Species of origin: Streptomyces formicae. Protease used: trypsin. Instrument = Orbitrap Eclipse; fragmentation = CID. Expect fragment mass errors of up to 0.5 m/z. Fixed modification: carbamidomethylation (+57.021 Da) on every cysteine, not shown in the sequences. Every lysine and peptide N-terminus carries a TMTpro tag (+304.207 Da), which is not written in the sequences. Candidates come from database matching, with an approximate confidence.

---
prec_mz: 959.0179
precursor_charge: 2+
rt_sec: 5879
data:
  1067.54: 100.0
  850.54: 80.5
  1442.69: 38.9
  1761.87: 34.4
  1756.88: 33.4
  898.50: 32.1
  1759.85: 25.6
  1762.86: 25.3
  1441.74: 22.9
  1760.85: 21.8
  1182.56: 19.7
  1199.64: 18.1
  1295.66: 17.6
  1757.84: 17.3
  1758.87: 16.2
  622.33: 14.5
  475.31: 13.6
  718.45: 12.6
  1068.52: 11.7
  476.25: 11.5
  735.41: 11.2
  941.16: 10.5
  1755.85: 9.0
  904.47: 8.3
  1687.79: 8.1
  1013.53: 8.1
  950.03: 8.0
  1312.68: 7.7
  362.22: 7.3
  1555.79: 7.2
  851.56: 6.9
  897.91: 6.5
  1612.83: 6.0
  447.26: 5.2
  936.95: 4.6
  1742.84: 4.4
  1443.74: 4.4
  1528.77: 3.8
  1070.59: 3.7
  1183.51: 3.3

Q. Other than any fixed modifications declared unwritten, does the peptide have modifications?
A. No reportable modification.

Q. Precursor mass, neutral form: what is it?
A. The m/z less the proton mass (1.00728), all multiplied by 2, is 1916.021 Da.

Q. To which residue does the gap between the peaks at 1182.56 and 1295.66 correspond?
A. The separation is 113.10, consistent with leucine or isoleucine (L/I) at residue mass 113.08.

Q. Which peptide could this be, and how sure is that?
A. GIFLDYGELESLTR 0.99

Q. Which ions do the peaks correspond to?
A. 362.22 b1, 447.26 a2, 475.31 b2, 476.25 y4, 622.33 b3, 718.45 y6, 735.41 b4, 850.54 b5, 851.56 b5 13C, 904.47 y8, 950.03 p-H2O²⁺, 1013.53 b6, 1067.54 y9, 1068.52 y9 13C, 1070.59 b7, 1182.56 y10, 1183.51 y10 13C, 1199.64 b8, 1295.66 y11, 1312.68 b9, 1441.74 b10, 1442.69 y12, 1443.74 y12 13C, 1528.77 b11, 1555.79 y13, 1742.84 b13

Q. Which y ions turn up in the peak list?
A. y4, y6, y8, y9, y10, y11, y12 and y13.

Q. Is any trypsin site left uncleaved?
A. Missed cleavages: none.

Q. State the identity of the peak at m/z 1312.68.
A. The ion b9 accounts for m/z 1312.68: the first 9 residues (GIFLDYGEL), charge 1+.

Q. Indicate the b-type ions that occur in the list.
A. b1, b2, b3, b4, b5, b6, b7, b8, b9, b10, b11 and b13.